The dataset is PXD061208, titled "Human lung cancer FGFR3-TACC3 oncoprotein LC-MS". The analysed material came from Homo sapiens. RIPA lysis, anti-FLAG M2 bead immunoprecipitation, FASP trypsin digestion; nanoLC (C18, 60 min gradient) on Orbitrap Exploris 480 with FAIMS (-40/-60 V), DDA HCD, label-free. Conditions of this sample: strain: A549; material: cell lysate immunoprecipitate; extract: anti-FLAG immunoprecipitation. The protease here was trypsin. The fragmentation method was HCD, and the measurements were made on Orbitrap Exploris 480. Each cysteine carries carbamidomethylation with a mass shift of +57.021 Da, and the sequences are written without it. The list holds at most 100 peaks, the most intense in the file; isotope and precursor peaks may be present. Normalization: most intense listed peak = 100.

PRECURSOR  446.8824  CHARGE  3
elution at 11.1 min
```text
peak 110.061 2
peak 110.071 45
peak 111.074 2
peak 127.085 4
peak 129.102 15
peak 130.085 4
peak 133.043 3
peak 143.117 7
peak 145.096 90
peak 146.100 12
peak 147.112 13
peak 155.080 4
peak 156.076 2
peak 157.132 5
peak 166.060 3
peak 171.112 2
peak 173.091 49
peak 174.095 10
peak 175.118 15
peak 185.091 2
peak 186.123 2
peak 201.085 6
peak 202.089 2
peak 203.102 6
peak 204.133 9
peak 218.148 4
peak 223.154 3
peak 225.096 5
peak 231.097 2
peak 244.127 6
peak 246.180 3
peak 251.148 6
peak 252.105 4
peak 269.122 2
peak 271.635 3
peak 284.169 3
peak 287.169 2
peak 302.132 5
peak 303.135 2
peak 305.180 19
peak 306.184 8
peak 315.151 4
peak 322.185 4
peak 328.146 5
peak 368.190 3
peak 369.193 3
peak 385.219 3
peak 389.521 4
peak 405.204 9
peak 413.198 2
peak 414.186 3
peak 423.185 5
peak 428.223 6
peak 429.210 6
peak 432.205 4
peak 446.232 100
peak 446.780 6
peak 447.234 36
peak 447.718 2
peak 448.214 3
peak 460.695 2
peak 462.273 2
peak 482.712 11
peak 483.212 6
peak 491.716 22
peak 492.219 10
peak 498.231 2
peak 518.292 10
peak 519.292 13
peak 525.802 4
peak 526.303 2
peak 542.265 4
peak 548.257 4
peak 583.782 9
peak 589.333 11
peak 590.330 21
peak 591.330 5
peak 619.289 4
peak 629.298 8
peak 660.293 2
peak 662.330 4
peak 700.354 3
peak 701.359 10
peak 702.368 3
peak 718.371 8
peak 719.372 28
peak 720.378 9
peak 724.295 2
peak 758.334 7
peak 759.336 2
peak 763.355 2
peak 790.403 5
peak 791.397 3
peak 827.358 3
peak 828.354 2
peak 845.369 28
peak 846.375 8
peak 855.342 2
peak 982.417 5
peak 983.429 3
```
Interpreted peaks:
110.071  imm H
111.074  imm H isotope
145.096  a2
146.100  a2 isotope
155.080  b2-H2O
173.091  b2
174.095  b2 isotope
175.118  y1
203.102  internal-TE-CO
223.154  internal-LH-CO
225.096  internal-HS
231.097  internal-TE
244.127  b3
251.148  internal-LH
271.635  y4++
315.151  y5++
322.185  internal-ALH
389.521  y10+++
405.204  y3
413.198  y11+++
414.186  y7-H2O++
423.185  y7++
482.712  y8-H2O++
483.212  y8-H2O++ isotope
491.716  y8++
492.219  y8++ isotope
542.265  y4
548.257  y9++
583.782  y10++
619.289  y11++
629.298  y5
758.334  y6
759.336  y6 isotope
827.358  y7-H2O
828.354  y7-H2O isotope
845.369  y7
846.375  y7 isotope
982.417  y8
983.429  y8 isotope
Candidate peptides:
#1 TAALHSESHTER (prob. 99%)
Mods: none
Formula: C54H87N19O21
Mass error: -5.2 ppm
Matched intensity: 48%
Protein: Liprin-beta-2 (PPFIBP2, Q8ND30)
Position in protein: 264-275
Organism: Homo sapiens
Precursor neutral mass: 1337.625 Da
Order not shown by the fragments: T10-E11
Likely co-fragmented peptide: TAEAGGVTGK (2+), giving y1 147.112, y2 204.133, b3 302.132, y3 305.180, y6 518.292, y8 718.371